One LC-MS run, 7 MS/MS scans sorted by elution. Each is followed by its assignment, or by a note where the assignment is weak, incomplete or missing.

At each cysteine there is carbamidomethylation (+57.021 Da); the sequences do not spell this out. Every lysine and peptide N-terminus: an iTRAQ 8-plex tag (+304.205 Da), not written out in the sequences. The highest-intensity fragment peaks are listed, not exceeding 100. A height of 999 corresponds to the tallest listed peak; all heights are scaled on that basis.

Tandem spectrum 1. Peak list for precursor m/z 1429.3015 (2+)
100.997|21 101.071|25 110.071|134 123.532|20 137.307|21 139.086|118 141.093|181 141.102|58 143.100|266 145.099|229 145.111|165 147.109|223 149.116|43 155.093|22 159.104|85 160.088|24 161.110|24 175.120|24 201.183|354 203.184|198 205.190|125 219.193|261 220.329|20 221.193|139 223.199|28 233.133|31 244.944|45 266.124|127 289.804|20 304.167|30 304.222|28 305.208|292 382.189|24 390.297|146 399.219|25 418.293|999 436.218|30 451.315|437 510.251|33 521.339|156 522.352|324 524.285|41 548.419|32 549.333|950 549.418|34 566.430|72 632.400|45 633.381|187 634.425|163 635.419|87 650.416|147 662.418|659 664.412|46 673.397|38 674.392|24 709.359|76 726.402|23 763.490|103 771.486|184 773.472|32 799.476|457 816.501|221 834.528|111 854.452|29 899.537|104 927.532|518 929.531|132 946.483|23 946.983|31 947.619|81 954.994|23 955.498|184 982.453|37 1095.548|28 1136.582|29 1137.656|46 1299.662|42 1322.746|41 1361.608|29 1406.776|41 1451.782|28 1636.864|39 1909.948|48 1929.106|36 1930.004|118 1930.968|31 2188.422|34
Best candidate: IMIHQPLGGAQGQ(deam)ASDIAIQAK via the M+1 peak
Confidence in the match: possible, 50%
Alternative assignments: IMIHQPLGGAQ(deam)GQASDIAIQAK via the M+1 peak (unlikely, 35%)
Species: Microcystis aeruginosa | Observed mass: 2856.588 Da (M+1 peak)
Annotated peaks for the leading candidate: 418.293 = b1, 549.333 = b2, 662.418 = b3, 927.532 = b5, 799.476 = b4, 451.315 = y1, 522.352 = y2, 305.208 = cleaved tag, 633.381 = y3-NH3, 955.498 = b16 2+, 634.425 = a3, 521.339 = a2, 650.416 = y3, 390.297 = a1, 110.071 = Imm-H, 266.124 = internal HQ, 834.528 = y5, 899.537 = a5, 763.490 = y4, 947.619 = y6, 1909.948 = b16, 1137.656 = b7, 632.400 = y3-H2O, 1406.776 = y11, 1322.746 = b10, 1636.864 = b13, 946.983 = b16-NH3 2+, 854.452 = b14 2+, 101.071 = Imm-Q, 382.189 = internal MIH, 946.483 = b16-H2O 2+

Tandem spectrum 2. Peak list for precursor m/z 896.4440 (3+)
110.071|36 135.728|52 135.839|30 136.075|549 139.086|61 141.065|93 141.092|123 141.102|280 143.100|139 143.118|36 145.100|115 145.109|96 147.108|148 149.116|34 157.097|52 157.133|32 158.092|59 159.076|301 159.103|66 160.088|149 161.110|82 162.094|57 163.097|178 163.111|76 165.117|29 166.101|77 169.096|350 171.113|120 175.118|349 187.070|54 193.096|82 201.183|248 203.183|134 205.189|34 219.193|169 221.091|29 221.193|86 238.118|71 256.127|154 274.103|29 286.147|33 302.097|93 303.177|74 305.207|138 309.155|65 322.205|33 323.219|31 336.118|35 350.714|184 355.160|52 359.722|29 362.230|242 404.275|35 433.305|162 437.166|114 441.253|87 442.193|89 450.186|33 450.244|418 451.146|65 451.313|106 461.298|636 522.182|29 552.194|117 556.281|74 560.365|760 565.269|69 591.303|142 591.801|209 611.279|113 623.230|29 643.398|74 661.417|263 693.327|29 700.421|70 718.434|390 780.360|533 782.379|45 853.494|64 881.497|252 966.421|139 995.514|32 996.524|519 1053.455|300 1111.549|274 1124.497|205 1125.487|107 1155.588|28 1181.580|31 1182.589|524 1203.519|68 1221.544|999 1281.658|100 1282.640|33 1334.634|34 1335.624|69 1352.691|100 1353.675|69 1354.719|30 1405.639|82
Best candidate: GVVTGYDN(deam)AVALPASADSQDFQR via the M+1 peak
Confidence in the match: probable, 90%
Alternative assignments: nothing close
Bond coverage: 21 of 22 | Species: Microcystis aeruginosa | Observed mass: 2686.310 Da (M+1 peak)
Annotated peaks: 1221.544 = y11, 560.365 = b3, 461.298 = b2, 136.075 = Imm-Y, 780.360 = y6, 1182.589 = b9, 996.524 = b7, 450.244 = y3, 718.434 = b5, 169.096 = internal PA, 175.118 = y1, 159.076 = internal TG, 1053.455 = y9, 141.102 = internal PA-CO, 1111.549 = b8, 661.417 = b4, 881.497 = b6, 362.230 = b1, 1124.497 = y10, 433.305 = a2, 256.127 = internal PAS, 966.421 = y8, 171.113 = internal AV, 437.166 = internal TGYD, 611.279 = y11 2+, 1281.658 = b10, 1352.691 = b11, 302.097 = internal DN(deam)A, 141.065 = internal TG-H2O, 442.193 = internal PASAD, 193.096 = internal GY-CO, 643.398 = b4-H2O, 303.177 = y2, 238.118 = internal PAS-H2O, 700.421 = b5-H2O, 565.269 = y4, 1203.519 = y11-H2O, 451.146 = internal GYDN(deam), 158.092 = y1-NH3, 187.070 = internal N(deam)A, 143.118 = internal AV-CO, 336.118 = internal GYD, 1334.634 = y12, 286.147 = y2-NH3, 221.091 = internal GY, 693.327 = y5, 274.103 = internal SAD

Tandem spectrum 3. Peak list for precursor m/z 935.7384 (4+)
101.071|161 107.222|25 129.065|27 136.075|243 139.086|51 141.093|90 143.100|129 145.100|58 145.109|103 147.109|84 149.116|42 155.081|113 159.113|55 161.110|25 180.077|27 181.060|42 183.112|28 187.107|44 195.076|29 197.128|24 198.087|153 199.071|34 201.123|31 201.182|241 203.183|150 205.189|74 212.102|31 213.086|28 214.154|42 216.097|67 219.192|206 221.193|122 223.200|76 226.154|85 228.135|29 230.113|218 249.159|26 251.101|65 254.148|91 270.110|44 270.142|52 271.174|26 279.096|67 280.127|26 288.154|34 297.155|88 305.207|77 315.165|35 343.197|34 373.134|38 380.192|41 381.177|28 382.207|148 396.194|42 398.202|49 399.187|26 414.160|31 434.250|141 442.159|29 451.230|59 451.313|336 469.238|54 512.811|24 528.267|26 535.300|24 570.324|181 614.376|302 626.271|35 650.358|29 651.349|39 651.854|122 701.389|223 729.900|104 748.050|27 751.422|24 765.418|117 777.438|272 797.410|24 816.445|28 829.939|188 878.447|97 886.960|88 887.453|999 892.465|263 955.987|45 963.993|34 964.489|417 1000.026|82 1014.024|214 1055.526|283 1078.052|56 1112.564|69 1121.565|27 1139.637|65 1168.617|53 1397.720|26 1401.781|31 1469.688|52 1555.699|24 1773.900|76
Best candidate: ETGKDYVGAEDPGVQSVTQIYN(deam)YYK via the M+2 peak
Confidence in the match: probable, 90%
Alternative assignments: nothing close
Bond coverage: 21 of 24 | Species: Microcystis aeruginosa | Observed mass: 3738.924 Da (M+2 peak)
Annotated peaks: 887.453 = b11 2+, 964.489 = b13 2+, 451.313 = y1, 614.376 = y2, 1055.526 = y5, 777.438 = y3, 892.465 = y4, 136.075 = Imm-Y, 701.389 = b7 2+, 230.113 = internal TQ, 1014.024 = b14 2+, 829.939 = b10 2+, 570.324 = b5 2+, 101.071 = Imm-Q, 198.087 = internal QS-H2O, 382.207 = internal PGVQ, 434.250 = b1, 651.854 = b6 2+, 765.418 = b9 2+, 155.081 = internal PG, 729.900 = b8 2+, 878.447 = b11-H2O 2+, 254.148 = internal PGV, 297.155 = internal VQS-H2O, 1773.900 = b11, 1112.564 = b16-H2O 2+, 216.097 = internal QS, 279.096 = internal DY, 251.101 = internal DY-CO, 1139.637 = b5, 1078.052 = b15 2+, 159.113 = internal SV-CO, 469.238 = internal PGVQS, 1168.617 = y6, 270.142 = internal SVT-H2O, 187.107 = internal SV, 373.134 = internal GAED, 315.165 = internal VQS, 288.154 = internal SVT, 343.197 = internal TQI, 212.102 = internal TQ-H2O, 201.123 = internal VT, 1401.781 = b7, 228.135 = internal VQ, 442.159 = internal YN(deam)Y, 183.112 = internal VT-H2O, 213.086 = internal DP, 129.065 = internal GA, 1121.565 = b16 2+, 1397.720 = y8, 528.267 = y5 2+, 535.300 = b2, 512.811 = b4 2+

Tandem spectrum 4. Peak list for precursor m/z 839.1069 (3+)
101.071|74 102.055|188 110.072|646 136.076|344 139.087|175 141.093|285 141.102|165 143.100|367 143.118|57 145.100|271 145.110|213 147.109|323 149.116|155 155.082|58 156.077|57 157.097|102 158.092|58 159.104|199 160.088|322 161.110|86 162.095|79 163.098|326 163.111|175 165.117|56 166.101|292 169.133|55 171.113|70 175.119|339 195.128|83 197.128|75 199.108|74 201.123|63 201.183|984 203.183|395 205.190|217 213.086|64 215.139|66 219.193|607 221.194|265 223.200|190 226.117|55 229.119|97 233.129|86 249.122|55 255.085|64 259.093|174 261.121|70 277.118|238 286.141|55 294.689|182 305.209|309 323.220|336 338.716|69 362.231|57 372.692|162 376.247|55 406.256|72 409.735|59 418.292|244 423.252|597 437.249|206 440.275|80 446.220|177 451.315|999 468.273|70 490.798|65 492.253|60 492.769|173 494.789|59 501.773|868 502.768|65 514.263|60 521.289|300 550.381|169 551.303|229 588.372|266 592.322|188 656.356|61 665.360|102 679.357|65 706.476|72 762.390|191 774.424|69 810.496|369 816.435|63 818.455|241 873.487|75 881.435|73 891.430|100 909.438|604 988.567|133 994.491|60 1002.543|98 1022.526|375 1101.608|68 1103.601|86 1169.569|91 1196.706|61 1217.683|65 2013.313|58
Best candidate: TDASTEIFELDGITEHK via the M+1 peak
Confidence in the match: confident, 99%
Alternative assignments: nothing close
Bond coverage: 11 of 16 | Species: Microcystis aeruginosa | Observed mass: 2514.299 Da (M+1 peak)
Annotated peaks: 451.315 = y1, 110.072 = Imm-H, 909.438 = b6, 1022.526 = b7, 305.209 = cleaved tag, 521.289 = b2, 588.372 = y2, 818.455 = y4, 762.390 = b5-H2O, 592.322 = b3, 102.055 = Imm-E, 294.689 = y2 2+, 988.567 = y6, 891.430 = b6-H2O, 1103.601 = y7, 406.256 = b1, 679.357 = b4, 409.735 = y4 2+, 494.789 = y6 2+, 286.141 = internal LDG

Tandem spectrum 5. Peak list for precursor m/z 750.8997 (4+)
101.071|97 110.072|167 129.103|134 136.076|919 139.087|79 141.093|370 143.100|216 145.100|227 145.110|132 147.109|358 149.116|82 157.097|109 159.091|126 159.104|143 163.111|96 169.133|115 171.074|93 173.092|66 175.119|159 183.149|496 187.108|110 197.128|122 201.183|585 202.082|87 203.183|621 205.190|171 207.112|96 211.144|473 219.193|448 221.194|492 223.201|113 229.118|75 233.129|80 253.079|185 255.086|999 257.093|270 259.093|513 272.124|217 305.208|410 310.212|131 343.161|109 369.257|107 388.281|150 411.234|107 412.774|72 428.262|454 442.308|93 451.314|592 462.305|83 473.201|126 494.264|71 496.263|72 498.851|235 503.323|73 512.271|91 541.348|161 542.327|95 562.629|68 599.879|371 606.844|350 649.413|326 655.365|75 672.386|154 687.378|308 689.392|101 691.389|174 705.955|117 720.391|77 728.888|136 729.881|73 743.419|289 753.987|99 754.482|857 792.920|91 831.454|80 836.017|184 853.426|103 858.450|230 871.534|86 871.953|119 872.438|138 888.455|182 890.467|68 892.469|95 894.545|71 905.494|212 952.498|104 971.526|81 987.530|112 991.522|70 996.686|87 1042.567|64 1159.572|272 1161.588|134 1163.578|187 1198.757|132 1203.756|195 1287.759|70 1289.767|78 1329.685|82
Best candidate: KSVCEPM(ox)QTGITAIDAMIPVGR via the M+2 peak
Confidence in the match: possible, 60%
Alternative assignments: KSVCEPM(ox)Q(deam)TGITAIDAMIPVGR via the M+1 peak (unlikely, 25%)
Species: Microcystis aeruginosa | Observed mass: 2999.570 Da (M+2 peak)
Annotated peaks for the leading candidate: 428.262 = y4, 606.844 = b5 2+, 743.419 = y7, 858.450 = y8, 541.348 = y5, 175.119 = y1, 672.386 = y6, 728.888 = b7 2+, 871.953 = b10 2+, 411.234 = y4-NH3, 369.257 = b1 2+, 101.071 = Imm-Q, 542.327 = b4 2+, 792.920 = b8 2+, 462.305 = b3 2+, 971.526 = y9, 720.391 = b7-NH3 2+, 655.365 = b6 2+, 412.774 = b2 2+, 1042.567 = y10

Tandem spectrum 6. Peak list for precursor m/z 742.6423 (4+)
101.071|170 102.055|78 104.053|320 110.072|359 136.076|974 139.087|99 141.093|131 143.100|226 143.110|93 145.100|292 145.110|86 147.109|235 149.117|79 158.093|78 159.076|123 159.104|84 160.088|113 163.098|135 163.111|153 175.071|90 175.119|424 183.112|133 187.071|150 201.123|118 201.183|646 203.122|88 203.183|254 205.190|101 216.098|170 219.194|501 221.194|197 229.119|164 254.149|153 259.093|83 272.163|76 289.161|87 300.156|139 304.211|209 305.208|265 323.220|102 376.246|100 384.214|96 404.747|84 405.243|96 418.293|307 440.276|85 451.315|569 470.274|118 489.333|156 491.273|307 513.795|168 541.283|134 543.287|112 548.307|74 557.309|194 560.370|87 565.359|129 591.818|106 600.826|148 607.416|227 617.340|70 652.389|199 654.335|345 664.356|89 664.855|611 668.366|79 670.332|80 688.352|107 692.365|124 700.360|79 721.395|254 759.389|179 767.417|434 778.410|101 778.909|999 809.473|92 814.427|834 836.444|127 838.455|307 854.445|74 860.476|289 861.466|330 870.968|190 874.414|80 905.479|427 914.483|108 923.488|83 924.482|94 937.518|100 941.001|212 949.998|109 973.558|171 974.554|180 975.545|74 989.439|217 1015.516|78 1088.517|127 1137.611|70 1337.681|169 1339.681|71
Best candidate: GEYLSSSQLDALSAM(ox)VADSN(deam)KR
Confidence in the match: possible, 55%
Alternative assignments: something else (possible, 45%)
Observed mass: 2966.540 Da
Annotated peaks: 136.076 = Imm-Y, 767.417 = b4, 175.119 = y1, 654.335 = b3, 104.053 = Imm-M, 491.273 = b2, 305.208 = cleaved tag, 607.416 = y2, 304.211 = y2 2+, 101.071 = Imm-Q, 836.444 = b5-H2O, 405.243 = y4 2+, 809.473 = y4, 700.360 = y10 2+, 158.093 = y1-NH3, 102.055 = Imm-E, 854.445 = b5

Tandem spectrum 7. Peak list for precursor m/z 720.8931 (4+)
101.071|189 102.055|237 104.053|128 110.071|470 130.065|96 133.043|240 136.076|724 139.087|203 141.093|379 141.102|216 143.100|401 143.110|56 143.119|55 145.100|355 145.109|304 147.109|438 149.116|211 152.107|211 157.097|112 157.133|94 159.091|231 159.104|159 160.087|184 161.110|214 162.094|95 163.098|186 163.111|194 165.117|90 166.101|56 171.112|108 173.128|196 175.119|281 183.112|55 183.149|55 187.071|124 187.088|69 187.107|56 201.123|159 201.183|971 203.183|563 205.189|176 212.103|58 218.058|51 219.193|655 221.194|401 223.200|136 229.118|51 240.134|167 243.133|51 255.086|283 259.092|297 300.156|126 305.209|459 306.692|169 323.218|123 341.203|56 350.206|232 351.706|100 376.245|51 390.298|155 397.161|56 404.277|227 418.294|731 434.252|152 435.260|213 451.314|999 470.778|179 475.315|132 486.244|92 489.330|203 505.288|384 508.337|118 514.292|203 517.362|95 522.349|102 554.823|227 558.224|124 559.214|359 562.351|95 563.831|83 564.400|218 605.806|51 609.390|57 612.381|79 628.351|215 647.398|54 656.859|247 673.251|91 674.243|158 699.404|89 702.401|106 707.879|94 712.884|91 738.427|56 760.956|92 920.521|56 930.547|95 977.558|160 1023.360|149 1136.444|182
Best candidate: VAHSIGASVEGELGCLGSLETGK via the M+1 peak
Confidence in the match: confident, 99%
Alternative assignments: nothing close
Bond coverage: 15 of 22 | Species: Microcystis aeruginosa | Observed mass: 2879.543 Da (M+1 peak)
Annotated peaks: 451.314 = y1, 110.071 = Imm-H, 305.209 = cleaved tag, 505.288 = b8-H2O 2+, 656.859 = b11 2+, 133.043 = Imm-C(cam), 102.055 = Imm-E, 350.206 = b4 2+, 404.277 = b1, 554.823 = y8 2+, 628.351 = b10 2+, 435.260 = b6 2+, 514.292 = b8 2+, 470.778 = b7 2+, 306.692 = b3 2+, 977.558 = y7-H2O, 475.315 = b2, 300.156 = internal GEL, 508.337 = y2, 699.404 = b4, 563.831 = b9 2+, 612.381 = b3, 609.390 = y3, 341.203 = b4-H2O 2+, 738.427 = y4, 920.521 = y6-H2O

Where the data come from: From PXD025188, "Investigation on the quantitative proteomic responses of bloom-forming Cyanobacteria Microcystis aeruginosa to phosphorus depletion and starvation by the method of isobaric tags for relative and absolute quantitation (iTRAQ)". Origin (species): Microcystis aeruginosa. Sample conditions: strain: FACHB-905; material: cells; medium: BG-11 with varied phosphorus; time: 7 days; mixed conditions: phosphorus 5.4 mg/L (2 replicates), 0.054 mg/L (3 replicates), 0 mg/L (3 replicates); fraction: SCX fraction 10. Cleaved with trypsin. Setup: Q Exactive HF, HCD.